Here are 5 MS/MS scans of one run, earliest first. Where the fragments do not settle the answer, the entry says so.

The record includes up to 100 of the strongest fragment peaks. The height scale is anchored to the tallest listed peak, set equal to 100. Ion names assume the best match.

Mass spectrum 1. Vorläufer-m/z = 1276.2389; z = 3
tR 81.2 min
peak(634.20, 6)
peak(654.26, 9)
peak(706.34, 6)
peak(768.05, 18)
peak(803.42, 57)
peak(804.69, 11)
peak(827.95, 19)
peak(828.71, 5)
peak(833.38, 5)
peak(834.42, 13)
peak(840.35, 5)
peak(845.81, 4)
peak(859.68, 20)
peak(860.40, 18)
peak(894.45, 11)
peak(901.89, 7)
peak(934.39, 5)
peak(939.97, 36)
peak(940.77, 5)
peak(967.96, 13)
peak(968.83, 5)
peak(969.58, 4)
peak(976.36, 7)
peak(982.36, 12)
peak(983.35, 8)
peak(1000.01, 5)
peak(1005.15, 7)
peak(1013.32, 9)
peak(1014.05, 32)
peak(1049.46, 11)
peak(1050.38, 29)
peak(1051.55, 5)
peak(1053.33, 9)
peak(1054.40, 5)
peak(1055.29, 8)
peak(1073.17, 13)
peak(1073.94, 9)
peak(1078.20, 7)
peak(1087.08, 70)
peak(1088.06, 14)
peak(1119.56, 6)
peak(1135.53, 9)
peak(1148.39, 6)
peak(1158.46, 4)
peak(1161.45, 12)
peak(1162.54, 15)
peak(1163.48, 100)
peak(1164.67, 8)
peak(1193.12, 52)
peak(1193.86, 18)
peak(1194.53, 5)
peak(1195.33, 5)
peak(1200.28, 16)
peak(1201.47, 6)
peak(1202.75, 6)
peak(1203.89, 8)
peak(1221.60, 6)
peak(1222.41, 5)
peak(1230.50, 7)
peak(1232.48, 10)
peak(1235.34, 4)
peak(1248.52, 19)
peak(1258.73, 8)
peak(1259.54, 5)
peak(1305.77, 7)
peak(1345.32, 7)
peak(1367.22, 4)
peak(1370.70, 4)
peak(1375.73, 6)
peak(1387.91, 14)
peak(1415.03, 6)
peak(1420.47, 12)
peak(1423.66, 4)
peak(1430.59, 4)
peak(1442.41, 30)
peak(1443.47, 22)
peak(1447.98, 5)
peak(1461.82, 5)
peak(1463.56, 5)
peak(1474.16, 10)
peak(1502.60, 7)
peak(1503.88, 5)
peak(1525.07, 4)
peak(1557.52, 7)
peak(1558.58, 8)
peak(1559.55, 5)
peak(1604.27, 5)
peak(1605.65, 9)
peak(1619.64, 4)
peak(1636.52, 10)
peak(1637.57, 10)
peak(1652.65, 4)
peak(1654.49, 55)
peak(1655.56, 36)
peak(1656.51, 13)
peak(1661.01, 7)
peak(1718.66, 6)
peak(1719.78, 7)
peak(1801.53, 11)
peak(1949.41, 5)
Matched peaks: 982.36 = y9, 1053.33 = y10 +A, 1200.28 = y11 +F, 1442.41 = y14 +GNA, 1557.52 = y15 +N(deam), 1654.49 = y16 +P, 827.95 = y16^2, 1801.53 = y17 +F, 1203.89 = y22^2, 1049.46 = y29^3, 976.36 = b6, 654.26 = b9^2 +ESD, 1420.47 = b10 +I, 768.05 = b11^2 +N, 1605.65 = b12 +A, 803.42 = b12^2, 1718.66 = b13 +I, 859.68 = b13^2, 939.97 = b14^2 +C(cam), 1013.32 = b15^2 +F, 1087.08 = b16^2 +F, 1135.53 = b17^2 +P, 1193.12 = b18^2 +N(deam), 1221.60 = b19^2 +G, 1387.91 = b22^2 +NAF, 1474.16 = b24^2 +AT, 1636.52 = y16-H2O, 983.35 = y9 M+1, 1054.40 = y10 M+1, 1201.47 = y11 M+1, 1443.47 = y14 M+1, 1558.58 = y15 M+1, 1637.57 = y16-H2O M+1, 1655.56 = y16 M+1, 1719.78 = b13 M+1
Shortlist:
- (tmtpro)-QTFTGHESDINAIC(cam)FFPN(deam)GNAFATGSDDATC(cam)R (confidence 95%)
Organism: Homo sapiens; Residues the ladder does not order: Q1-F3, T4-H6, E7-D9, N20-A21, G25-R32

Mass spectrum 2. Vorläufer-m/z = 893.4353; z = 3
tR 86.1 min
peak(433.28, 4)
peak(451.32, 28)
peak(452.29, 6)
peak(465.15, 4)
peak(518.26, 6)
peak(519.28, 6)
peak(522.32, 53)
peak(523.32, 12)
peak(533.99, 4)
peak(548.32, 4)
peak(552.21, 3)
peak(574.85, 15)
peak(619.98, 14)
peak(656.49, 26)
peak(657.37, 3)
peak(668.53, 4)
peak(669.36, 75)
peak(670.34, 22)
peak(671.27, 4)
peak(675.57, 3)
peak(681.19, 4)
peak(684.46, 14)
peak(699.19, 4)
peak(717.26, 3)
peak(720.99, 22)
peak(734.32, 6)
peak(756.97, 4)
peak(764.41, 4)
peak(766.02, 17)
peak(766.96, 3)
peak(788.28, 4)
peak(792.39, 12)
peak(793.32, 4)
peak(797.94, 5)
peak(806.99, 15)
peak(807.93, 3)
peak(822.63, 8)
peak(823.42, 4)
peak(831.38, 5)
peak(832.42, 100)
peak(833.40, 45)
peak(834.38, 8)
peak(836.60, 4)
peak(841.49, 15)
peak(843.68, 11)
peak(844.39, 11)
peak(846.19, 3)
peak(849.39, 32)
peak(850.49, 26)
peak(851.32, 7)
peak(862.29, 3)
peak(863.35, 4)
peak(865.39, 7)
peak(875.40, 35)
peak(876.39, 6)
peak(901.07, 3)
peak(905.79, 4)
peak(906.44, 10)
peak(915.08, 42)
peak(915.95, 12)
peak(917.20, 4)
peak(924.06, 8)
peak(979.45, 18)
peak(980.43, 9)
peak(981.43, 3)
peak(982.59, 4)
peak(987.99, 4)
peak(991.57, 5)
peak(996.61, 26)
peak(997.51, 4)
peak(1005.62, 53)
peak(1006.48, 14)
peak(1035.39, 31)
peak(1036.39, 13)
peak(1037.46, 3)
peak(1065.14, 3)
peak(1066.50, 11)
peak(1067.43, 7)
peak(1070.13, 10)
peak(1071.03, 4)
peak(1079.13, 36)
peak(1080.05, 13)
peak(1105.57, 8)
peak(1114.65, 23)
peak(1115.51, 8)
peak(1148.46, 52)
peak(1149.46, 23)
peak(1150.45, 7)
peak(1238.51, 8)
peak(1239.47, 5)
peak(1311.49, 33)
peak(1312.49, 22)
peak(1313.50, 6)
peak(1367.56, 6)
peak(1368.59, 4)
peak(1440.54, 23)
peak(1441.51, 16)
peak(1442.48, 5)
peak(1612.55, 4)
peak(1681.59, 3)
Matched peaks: 451.32 = y1 +K(tmtpro), 522.32 = y2 +A, 669.36 = y3 +F, 832.42 = y4 +Y, 979.45 = y5 +F, 1066.50 = y6 +S, 1238.51 = y8 +N(deam)G, 619.98 = y8^2, 1367.56 = y9 +E, 684.46 = y9^2, 766.02 = y10^2 +Y, 548.32 = b2 +(tmtpro)-QD, 734.32 = b3 +W, 849.39 = b4 +D, 906.44 = b5 +G, 1035.39 = b6 +E, 1148.46 = b7 +L, 574.85 = b7^2, 1311.49 = b8 +Y, 656.49 = b8^2, 1440.54 = b9 +E, 720.99 = b9^2, 1612.55 = b11 +N(deam)G, 806.99 = b11^2, 1005.62 = b14^2 +SFY, 1079.13 = b15^2 +F, 717.26 = b3-NH3, 831.38 = b4-H2O, 841.49 = b12-H2O^2, 996.61 = b14-H2O^2, 1070.13 = b15-H2O^2, 915.08 = b13-H2O^2 or y13^2, 1114.65 = b16^2 or y16-H2O^2, 452.29 = y1 M+1, 523.32 = y2 M+1, 670.34 = y3 M+1, 833.40 = y4 M+1, 980.43 = y5 M+1, 1036.39 = b6 M+1, 1067.43 = y6 M+1, 1149.46 = b7 M+1, 1239.47 = y8 M+1, 1312.49 = b8 M+1, 1368.59 = y9 M+1, 1441.51 = b9 M+1
Shortlist:
- (tmtpro)-QDWDGELYEN(deam)GSFYFAK(tmtpro) (confidence 98%)
Organism: Homo sapiens; Residues the ladder does not order: Q1-D2, N10-G11

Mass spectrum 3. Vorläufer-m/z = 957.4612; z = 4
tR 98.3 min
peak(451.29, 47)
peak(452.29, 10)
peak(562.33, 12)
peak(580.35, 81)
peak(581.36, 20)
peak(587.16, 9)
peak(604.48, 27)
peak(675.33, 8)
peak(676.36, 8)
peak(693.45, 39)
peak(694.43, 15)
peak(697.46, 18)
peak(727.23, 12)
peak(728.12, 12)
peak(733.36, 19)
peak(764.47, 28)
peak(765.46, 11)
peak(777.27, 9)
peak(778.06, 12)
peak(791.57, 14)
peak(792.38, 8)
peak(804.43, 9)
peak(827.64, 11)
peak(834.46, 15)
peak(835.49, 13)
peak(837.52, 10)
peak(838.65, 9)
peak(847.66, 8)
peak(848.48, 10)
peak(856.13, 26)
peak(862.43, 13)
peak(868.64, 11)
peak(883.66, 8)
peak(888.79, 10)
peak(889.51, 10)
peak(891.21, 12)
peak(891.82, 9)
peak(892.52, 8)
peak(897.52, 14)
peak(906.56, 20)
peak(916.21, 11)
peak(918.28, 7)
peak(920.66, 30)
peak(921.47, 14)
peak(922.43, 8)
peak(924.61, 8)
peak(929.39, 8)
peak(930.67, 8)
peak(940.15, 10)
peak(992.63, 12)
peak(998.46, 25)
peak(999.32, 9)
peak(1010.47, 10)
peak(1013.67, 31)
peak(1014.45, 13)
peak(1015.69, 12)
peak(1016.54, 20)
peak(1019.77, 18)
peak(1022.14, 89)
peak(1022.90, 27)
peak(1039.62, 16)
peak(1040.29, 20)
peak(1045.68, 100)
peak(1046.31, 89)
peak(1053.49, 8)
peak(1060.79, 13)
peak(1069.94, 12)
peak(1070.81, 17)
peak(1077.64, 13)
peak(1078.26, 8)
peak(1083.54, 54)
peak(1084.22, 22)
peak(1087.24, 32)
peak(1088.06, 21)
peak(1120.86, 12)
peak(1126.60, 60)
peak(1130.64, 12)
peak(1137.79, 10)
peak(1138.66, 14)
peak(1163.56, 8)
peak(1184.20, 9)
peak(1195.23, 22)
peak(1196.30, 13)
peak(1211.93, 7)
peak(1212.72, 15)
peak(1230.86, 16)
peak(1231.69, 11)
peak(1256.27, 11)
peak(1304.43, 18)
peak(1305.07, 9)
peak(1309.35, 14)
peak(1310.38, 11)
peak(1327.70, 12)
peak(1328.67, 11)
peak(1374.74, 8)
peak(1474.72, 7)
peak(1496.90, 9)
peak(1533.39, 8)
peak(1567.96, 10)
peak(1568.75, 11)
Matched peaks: 451.29 = y1 +K(tmtpro), 580.35 = y2 +E, 693.45 = y3 +L, 764.47 = y4 +A, 697.46 = b9^2, 791.57 = b11^2 +GM, 856.13 = b12^2 +E, 920.66 = b13^2 +E, 1013.67 = b15^2 +GE, 1087.24 = b16^2 +F, 1130.64 = b17^2 +S, 1195.23 = b18^2 +E, 1230.86 = b19^2 +A, 1309.35 = b20^2 +R(cit), 1496.90 = b23^2 +EDM, 1022.14 = b24^3 +A, 1045.68 = b25^3 +A, 1083.54 = b26^3 +L, 1126.60 = b27^3 +E, 562.33 = y2-H2O, 604.48 = b7^2 or b3-H2O, 1567.96 = b25^2 or y11, 452.29 = y1 M+1, 581.36 = y2 M+1, 694.43 = y3 M+1, 765.46 = y4 M+1
Shortlist:
- (tmtpro)-AFVHWYVGEGMEEGEFSEAR(cit)EDMAALEK(tmtpro) (confidence 85%)
- none of these (confidence 15%)
Residues the ladder does not order: A1-E9, G10-M11, G14-E15, E21-M23

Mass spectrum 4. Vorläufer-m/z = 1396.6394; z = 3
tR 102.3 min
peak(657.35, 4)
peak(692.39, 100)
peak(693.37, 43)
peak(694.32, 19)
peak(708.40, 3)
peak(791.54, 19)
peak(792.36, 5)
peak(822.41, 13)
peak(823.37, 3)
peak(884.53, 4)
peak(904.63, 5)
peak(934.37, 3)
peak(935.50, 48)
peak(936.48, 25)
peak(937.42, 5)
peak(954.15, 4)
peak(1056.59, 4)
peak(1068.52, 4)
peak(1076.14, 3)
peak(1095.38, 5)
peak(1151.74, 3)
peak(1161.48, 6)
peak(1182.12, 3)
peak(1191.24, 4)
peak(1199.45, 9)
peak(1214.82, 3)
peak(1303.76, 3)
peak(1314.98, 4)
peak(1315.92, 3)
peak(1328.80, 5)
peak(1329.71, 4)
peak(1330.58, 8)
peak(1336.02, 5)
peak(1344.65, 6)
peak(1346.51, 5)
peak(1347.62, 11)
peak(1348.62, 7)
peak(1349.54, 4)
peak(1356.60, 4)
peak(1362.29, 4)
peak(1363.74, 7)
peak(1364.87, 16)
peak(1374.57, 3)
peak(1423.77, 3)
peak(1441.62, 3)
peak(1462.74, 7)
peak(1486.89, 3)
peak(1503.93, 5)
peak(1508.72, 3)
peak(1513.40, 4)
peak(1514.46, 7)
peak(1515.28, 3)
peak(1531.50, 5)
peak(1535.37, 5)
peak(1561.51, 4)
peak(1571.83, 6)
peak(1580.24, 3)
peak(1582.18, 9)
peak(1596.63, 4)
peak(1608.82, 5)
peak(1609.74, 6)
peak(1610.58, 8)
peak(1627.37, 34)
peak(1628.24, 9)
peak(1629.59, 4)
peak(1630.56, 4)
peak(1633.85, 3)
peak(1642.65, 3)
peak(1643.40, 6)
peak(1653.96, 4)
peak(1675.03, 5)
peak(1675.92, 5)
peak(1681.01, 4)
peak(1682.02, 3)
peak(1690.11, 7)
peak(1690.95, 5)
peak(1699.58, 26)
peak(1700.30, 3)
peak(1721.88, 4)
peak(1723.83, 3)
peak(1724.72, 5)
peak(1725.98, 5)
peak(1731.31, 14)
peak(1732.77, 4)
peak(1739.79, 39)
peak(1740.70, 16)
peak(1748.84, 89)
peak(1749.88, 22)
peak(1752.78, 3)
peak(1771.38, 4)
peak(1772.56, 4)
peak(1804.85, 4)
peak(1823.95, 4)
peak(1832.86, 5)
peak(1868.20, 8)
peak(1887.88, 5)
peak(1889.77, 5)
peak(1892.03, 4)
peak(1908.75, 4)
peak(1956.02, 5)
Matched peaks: 692.39 = y6, 791.54 = y7 +V, 904.63 = y8 +L, 1804.85 = y16, 1627.37 = y29^2, 822.41 = b4, 935.50 = b5 +L, 1347.62 = b8 +PEW, 1608.82 = b10 +NF, 1723.83 = b11 +D, 1699.58 = b27^2, 1832.86 = b30^2 +VPA, 792.36 = y7 M+1, 823.37 = b4 M+1, 936.48 = b5 M+1, 1348.62 = b8 M+1, 1609.74 = b10 M+1
Shortlist:
- (tmtpro)-C(cam)VEELPEWNFDGSSTLQSEGSN(deam)SDM(ox)YLVPAAMFR (confidence 60%)
- (tmtpro)-C(cam)VEELPEWN(deam)FDGSSTLQSEGSNSDM(ox)YLVPAAMFR (confidence 20%)
- none of these (confidence 20%)
The doubt is over which residue is modified.

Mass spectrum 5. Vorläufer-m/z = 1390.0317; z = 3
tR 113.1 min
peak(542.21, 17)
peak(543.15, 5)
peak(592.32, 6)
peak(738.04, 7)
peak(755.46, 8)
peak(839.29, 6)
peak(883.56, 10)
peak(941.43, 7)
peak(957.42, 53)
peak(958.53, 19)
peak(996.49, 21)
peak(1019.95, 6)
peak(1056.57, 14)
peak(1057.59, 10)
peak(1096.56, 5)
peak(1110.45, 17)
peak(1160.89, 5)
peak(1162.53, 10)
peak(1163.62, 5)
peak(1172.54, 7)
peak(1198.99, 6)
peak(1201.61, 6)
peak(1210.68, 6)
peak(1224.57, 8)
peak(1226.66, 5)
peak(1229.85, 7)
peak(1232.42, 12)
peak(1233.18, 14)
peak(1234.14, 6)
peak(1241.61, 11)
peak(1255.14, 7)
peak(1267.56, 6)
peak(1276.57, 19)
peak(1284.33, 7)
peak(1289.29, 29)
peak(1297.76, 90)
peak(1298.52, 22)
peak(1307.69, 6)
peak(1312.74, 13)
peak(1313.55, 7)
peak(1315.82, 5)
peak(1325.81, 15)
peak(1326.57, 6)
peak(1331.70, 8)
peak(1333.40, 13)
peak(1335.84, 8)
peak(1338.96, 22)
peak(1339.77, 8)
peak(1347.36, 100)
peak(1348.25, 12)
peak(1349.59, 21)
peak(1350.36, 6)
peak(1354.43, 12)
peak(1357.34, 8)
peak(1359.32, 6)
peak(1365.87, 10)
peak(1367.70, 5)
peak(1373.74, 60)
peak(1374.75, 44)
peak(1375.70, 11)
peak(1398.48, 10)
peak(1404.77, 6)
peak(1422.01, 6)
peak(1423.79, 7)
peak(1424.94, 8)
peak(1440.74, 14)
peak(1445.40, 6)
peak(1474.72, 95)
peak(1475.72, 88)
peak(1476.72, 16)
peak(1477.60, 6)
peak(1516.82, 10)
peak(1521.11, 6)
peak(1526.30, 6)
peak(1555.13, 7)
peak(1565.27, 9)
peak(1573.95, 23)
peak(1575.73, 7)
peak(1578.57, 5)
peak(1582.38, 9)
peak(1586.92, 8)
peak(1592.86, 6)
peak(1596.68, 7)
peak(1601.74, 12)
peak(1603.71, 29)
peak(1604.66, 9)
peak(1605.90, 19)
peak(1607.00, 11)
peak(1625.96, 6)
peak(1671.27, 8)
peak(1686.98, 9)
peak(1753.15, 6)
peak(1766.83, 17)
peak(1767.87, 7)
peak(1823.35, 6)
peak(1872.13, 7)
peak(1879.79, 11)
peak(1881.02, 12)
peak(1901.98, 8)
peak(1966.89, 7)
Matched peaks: 957.42 = y8, 1056.57 = y9 +V, 1276.57 = y11 +GY, 1373.74 = y12 +P, 1474.72 = y13 +T, 738.04 = y13^2, 1573.95 = y14 +V, 1686.98 = y15 +L, 592.32 = b3 +(tmtpro)-ASE, 755.46 = b4 +Y, 883.56 = b5 +Q, 996.49 = b6 +L, 1226.66 = b8 +N(deam)D, 1297.76 = b20^2, 1347.36 = b21^2 +V, 1605.90 = b26^2, 1201.61 = y10-H2O, 1367.70 = b10-NH3, 958.53 = y8 M+1, 1057.59 = y9 M+1, 1374.75 = y12 M+1, 1475.72 = y13 M+1
Shortlist:
- (tmtpro)-ASEYQLN(deam)DSAGYYLSDLERLVTPGYVPTEQDVLR via the M+1 peak (confidence 85%)
- none of these (confidence 15%)
Organism: Homo sapiens; Residues the ladder does not order: A1-E3, N7-D8, S9-R19, G24-Y25, P27-R34

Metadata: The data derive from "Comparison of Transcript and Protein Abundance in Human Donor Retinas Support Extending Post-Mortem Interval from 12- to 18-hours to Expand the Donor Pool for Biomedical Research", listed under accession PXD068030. Organism: Homo sapiens. Sample conditions: material: retina (macular punch inferior to fovea); mixed in multiplex: post-mortem interval 12 h and 18 h, 7 donors; fraction: high pH fraction 25% acetonitrile. For digestion, trypsin was used. For these measurements the instrument was Orbitrap Eclipse and fragmentation was done by CID. Low-resolution MS/MS; allow 0.5 m/z on fragment masses.